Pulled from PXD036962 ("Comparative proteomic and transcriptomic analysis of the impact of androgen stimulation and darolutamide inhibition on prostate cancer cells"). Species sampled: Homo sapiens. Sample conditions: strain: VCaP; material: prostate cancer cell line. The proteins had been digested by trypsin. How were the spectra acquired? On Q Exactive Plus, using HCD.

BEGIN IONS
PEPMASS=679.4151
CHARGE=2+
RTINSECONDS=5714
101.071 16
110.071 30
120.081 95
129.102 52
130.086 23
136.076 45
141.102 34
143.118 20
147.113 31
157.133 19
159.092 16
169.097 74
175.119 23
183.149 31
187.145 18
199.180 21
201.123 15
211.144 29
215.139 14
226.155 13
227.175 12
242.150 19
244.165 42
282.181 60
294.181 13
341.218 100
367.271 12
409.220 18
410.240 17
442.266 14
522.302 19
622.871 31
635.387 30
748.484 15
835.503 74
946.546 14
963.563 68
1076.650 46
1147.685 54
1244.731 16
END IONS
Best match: IPALQSLLLFSR - 0.99
Mods: none
Elemental formula: C64H108N16O16
Calculated monoisotopic mass: 1356.8129 Da
Error: +2.0 ppm
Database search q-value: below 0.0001
Protein match: Probable ATP-dependent RNA helicase DHX34 (DHX34, Q14147)
Organism: Homo sapiens
Precursor neutral mass: 1356.816 Da
Order taken from the database: S6-L7, F10-S11
Peak assignments: 175.119 -> y1 +R; 409.220 -> y3 +FS; 522.302 -> y4 +L; 635.387 -> y5 +L; 835.503 -> y7 +SL; 963.563 -> y8 +Q; 1076.650 -> y9 +L; 1147.685 -> y10 +A; 1244.731 -> y11 +P; 622.871 -> y11++; 211.144 -> b2 +IP; 282.181 -> b3 +A; 946.546 -> y8-NH3; 183.149 -> a2; 141.102 -> internal PA-CO; 169.097 -> internal PA; 199.180 -> internal LL-CO; 201.123 -> internal SL; 227.175 -> internal LL; 242.150 -> internal LQ; 410.240 -> internal PALQ; 442.266 -> internal LQSL; 101.071 -> immonium Q; 120.081 -> immonium F